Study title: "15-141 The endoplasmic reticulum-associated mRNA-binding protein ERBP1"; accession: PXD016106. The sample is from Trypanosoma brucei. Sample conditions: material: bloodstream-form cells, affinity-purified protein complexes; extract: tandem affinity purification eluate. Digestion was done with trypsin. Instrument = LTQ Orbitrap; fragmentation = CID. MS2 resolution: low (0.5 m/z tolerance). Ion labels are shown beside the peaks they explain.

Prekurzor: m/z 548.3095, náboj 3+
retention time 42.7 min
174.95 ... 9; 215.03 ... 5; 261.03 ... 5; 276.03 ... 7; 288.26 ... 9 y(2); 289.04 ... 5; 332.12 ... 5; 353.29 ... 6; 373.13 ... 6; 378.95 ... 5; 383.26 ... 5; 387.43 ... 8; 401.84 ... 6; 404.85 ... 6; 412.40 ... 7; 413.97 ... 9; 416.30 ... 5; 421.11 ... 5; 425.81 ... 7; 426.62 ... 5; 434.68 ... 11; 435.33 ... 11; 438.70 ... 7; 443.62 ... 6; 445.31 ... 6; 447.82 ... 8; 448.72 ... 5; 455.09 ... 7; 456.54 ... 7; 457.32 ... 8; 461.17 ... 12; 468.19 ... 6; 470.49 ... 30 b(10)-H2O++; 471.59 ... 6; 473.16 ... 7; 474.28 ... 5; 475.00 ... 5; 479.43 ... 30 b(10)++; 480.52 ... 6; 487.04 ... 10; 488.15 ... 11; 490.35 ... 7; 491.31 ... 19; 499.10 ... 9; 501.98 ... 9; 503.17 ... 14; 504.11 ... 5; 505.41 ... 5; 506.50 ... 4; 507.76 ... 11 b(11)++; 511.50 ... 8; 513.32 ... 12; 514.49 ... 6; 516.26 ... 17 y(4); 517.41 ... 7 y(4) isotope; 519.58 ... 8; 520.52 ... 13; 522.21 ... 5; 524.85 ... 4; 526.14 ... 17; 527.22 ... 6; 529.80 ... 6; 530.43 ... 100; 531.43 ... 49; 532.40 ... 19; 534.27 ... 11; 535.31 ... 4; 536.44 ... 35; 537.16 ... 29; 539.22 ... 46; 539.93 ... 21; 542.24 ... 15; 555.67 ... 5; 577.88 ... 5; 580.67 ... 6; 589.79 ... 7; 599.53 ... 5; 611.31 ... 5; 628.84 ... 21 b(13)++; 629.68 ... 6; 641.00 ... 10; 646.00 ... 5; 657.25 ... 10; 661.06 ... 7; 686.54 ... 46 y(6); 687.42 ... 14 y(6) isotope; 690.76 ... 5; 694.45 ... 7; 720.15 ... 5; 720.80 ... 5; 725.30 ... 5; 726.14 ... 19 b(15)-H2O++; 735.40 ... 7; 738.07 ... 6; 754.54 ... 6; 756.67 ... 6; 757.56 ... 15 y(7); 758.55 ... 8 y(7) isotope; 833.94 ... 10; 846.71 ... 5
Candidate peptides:
* QATKDAGTIAGLEVLR [secure, 99%]
Modifications: none; Precursor error: +1.0 ppm; Cleavages seen: 6 of 15; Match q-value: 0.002; Measured neutral mass: 1641.907 Da